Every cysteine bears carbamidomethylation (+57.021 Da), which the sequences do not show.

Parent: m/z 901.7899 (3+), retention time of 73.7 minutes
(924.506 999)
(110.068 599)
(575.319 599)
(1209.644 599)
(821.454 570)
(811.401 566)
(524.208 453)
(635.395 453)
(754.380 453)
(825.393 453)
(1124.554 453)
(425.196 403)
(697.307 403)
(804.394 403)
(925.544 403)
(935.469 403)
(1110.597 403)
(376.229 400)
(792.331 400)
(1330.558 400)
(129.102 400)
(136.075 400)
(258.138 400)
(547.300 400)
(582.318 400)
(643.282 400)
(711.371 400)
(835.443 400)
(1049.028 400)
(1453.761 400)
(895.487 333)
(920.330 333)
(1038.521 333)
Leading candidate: VIHEQFGIVEGLMTTIHSYTATQK
Confidence: strong, 90%
Molecular formula: C121H191N31O37S
Intensity explained: 34%
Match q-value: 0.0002
Organism: Pan troglodytes
Measured neutral mass: 2702.348 Da
Order taken from the database: V1-Q5, V9-G11, L12-M13, T14-I16, H17-S18, Y19-K24
Ion assignments:
129.102  y1-H2O
136.075  imm. Y
711.371  y6
754.380  b6
811.401  b7
924.506  b8
935.469  y8
1049.028  y19^2
1209.644  b11
1453.761  b13

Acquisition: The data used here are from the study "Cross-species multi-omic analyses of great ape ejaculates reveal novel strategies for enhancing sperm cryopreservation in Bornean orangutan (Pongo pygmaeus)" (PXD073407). The study's record names Pan troglodytes and Pongo pygmaeus. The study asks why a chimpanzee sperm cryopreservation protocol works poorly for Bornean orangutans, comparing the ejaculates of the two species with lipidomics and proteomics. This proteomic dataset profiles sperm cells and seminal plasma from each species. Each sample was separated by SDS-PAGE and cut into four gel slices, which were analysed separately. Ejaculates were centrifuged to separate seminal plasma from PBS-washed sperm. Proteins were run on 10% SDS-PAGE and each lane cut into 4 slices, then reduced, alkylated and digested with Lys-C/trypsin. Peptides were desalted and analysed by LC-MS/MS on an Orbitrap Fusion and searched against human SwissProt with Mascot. Conditions of this sample: material: sperm cells. The protease here was trypsin. Instrument | Orbitrap Fusion.